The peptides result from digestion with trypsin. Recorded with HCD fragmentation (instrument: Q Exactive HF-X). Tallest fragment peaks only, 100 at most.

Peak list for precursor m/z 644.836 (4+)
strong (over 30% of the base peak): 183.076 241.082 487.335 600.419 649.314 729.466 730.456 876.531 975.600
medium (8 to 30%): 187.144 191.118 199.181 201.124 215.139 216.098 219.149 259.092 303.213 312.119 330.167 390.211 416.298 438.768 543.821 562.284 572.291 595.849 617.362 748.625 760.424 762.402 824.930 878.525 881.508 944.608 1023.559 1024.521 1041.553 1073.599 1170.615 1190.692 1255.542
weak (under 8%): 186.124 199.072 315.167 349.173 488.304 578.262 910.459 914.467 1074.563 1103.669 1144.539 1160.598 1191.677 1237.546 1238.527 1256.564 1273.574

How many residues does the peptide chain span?
Number of residues: 22.

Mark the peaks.
y2 303.21, y3 416.30, y4 487.34, y5 600.42, y6 729.47, y7 876.53, y7++ 438.77, y8 975.60, y8++ 488.30, y9 1103.67, y10 1190.69, y10++ 595.85, y13++ 760.42, y15++ 881.51, b11 1273.57, y9-NH3++ 543.82, b2-H2O 183.08, b3-H2O 312.12, b11-H2O 1255.54, int(IS) 201.12, int(SQ) 216.10, int(EE-H2O) 241.08, int(EE) 259.09, int(SQV) 315.17, int(SEI) 330.17

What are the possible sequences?
EAEEENLNKSEISQVFEIALKR [very strong, 99%]

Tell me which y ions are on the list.
y2, y3, y4, y5, y6, y7, y8, y9, y10, y13 and y15.

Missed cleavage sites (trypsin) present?
No cut occurred after K9 and K21, so the count is 2.